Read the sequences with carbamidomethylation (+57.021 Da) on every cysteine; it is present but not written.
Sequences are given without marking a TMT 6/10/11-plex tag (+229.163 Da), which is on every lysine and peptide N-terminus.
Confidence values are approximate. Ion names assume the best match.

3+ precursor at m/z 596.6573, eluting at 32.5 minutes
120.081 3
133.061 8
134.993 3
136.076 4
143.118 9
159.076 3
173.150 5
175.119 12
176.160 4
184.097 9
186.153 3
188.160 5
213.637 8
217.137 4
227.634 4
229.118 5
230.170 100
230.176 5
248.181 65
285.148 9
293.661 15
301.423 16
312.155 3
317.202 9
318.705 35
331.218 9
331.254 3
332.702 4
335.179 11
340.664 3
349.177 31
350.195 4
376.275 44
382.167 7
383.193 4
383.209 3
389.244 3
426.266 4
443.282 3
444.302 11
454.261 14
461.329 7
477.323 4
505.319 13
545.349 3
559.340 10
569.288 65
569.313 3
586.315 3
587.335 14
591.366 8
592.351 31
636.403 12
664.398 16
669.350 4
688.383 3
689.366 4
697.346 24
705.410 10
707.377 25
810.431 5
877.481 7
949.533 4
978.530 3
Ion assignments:
y1: 376.275
y2: 505.319
y3: 592.351
y4: 707.377
y6: 877.481
y7: 978.530
b1: 317.202
b2: 454.261
b2^2+: 227.634
b3: 569.288
b3^2+: 285.148
b4: 697.346
b4^2+: 349.177
b5: 810.431
y4-H2O: 689.366
b4-NH3^2+: 340.664
a2: 426.266
a4: 669.350
whole tag: 230.170
Candidates, best first:
  SHDQLTGLDSEK (99%)
Molecular formula: C70[13C]8H128N18[15N]2O27; Precursor error: +1.9 ppm; Explained intensity: 51%; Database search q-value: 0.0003; Neutral mass: 1786.950 Da; Residues the ladder does not order: G7-L8

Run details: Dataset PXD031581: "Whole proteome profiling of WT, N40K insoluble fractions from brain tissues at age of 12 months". organism=Mus musculus. Sample conditions: run type: fraction series; material: hippocampus; time: 12 months of age; extract: RIPA-insoluble fraction (8 M urea, 2% SDS); tmt mix: wild type and N40K transgenic; fraction: 29. Proteins were proteolysed with trypsin. The instrument in this experiment was Q Exactive HF; ions were fragmented by HCD.